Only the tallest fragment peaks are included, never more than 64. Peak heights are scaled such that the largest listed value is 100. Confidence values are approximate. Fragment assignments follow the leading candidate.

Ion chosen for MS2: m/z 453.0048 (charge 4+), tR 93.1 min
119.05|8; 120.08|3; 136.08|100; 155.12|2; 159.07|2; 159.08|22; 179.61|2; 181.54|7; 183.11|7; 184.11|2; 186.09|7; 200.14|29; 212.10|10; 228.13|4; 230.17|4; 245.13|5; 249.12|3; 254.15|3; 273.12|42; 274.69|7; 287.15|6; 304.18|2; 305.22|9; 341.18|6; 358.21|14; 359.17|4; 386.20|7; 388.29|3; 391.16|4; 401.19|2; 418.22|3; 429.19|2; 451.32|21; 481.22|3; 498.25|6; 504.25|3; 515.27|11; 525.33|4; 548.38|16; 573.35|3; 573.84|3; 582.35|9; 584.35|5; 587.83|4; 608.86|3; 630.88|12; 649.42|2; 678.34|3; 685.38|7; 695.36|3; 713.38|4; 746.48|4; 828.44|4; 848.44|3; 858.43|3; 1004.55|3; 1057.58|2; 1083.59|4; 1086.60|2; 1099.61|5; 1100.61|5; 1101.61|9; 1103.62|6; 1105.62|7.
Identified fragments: y1+ +K[+304.2071] at 451.32, y2+ +P at 548.38, y2++ at 274.69, y3+ +T at 649.42, y4+ +P at 746.48, y6++ +FR at 525.33, y7++ +N at 582.35, y8++ +P at 630.88, b2+ +SA at 159.08, b3+ +N at 273.12, b4+ +I at 386.20, y7-H2O++ at 573.35, y7-NH3++ at 573.84, a3+ at 245.13, a4+ at 358.21, int. PN-CO at 184.11, int. AN at 186.09, int. NI-CO at 200.14, int. PN at 212.10, int. NI at 228.13, int. FR at 304.18, int. PNF at 359.17, int. NFR at 418.22, int. PNFR at 515.27, int. PNFRPT at 713.38, F immonium at 120.08, Y immonium at 136.08, intact tag at 305.22
Top candidate: SANIYPNFRPTPK[+304.2071] (confident)
Error: -0.3 ppm
Explained intensity: 70%
Bonds covered: 10 of 12
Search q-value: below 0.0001
Source protein: NADH dehydrogenase [ubiquinone] 1 beta subcomplex subunit 4 (Ndufb4, Q9CQC7)
Residues: 73-85
Precursor neutral mass: 1807.990 Da

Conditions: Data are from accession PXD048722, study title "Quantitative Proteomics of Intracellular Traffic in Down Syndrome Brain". The sample material stems from Mus musculus. Sample conditions: strain: Ts65Dn x B6C3F1 offspring; material: cerebral cortex synaptic fraction; extract: Triton-insoluble synaptic fraction. Protein digestion was performed with trypsin. Source instrument: Orbitrap Fusion.